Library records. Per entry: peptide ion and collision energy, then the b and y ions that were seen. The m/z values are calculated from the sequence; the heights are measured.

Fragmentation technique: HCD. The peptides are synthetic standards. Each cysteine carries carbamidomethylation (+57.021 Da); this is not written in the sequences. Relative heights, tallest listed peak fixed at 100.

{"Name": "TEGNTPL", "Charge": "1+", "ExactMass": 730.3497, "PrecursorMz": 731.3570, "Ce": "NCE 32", "data": [[229.155,100,"y2"],[231.098,32,"b2"],[288.119,12,"b3"],[330.202,21,"y3"],[402.162,16,"b4"],[503.210,47,"b5"]]}

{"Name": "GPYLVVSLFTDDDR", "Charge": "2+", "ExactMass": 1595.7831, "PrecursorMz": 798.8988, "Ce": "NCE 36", "data": [[155.081,70,"b2"],[175.119,86,"y1"],[290.146,95,"y2"],[318.145,100,"b3"],[405.173,36,"y3"],[431.229,32,"b4"],[530.297,14,"b5"],[768.316,39,"y6"],[881.400,24,"y7"],[968.432,65,"y8"],[1067.500,98,"y9"],[1166.569,58,"y10"],[1279.653,18,"y11"],[1442.716,10,"y12"]]}

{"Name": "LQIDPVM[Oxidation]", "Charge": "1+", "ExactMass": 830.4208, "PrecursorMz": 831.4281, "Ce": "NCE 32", "data": [[166.053,26,"y1"],[242.150,32,"b2"],[265.122,14,"y2"],[355.234,2,"b3"],[362.174,100,"y3"],[470.261,6,"b4"],[477.201,25,"y4"],[567.314,3,"b5"],[590.285,3,"y5"],[666.382,5,"b6"]]}